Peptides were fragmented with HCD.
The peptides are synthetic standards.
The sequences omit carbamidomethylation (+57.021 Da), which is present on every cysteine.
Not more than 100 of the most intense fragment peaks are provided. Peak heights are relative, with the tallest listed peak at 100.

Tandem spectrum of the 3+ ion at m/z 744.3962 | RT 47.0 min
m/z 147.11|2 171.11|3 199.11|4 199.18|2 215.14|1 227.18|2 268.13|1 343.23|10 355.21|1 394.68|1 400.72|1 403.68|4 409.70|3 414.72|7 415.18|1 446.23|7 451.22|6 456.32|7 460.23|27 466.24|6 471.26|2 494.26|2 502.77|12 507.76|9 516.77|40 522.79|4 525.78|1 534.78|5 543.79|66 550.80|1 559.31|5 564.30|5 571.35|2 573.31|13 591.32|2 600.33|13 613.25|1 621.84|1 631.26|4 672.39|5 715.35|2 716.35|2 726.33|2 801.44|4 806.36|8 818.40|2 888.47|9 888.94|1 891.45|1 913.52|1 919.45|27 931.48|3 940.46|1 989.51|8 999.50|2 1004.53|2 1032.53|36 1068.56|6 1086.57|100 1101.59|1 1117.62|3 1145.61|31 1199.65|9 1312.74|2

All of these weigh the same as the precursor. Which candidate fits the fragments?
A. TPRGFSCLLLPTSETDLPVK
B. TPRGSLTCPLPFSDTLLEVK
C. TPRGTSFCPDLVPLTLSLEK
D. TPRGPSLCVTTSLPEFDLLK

A, i.e. TPRGFSCLLLPTSETDLPVK.

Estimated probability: 99%
Fragment matches: {"147.11": "y1", "171.11": "a2", "199.11": "b2", "199.18": "internal LL-CO", "227.18": "internal LL", "343.23": "y3", "355.21": "b3", "394.68": "b7-H2O++", "403.68": "b7++", "415.18": "internal PTSE", "451.22": "b8-H2O++", "456.32": "y4", "460.23": "b8++", "507.76": "b9-H2O++", "516.77": "b9++", "534.78": "y10-H2O++", "543.79": "y10++", "564.30": "b10-H2O++", "571.35": "y5", "573.31": "b10++", "591.32": "y11-H2O++", "600.33": "y11++", "621.84": "b11++", "631.26": "internal PTSETD", "672.39": "y6", "801.44": "y7", "806.36": "b7", "888.47": "y8", "891.45": "a8", "919.45": "b8", "989.51": "y9", "1004.53": "a9", "1032.53": "b9", "1068.56": "y10-H2O", "1086.57": "y10", "1117.62": "a10", "1145.61": "b10", "1199.65": "y11", "1312.74": "y12"}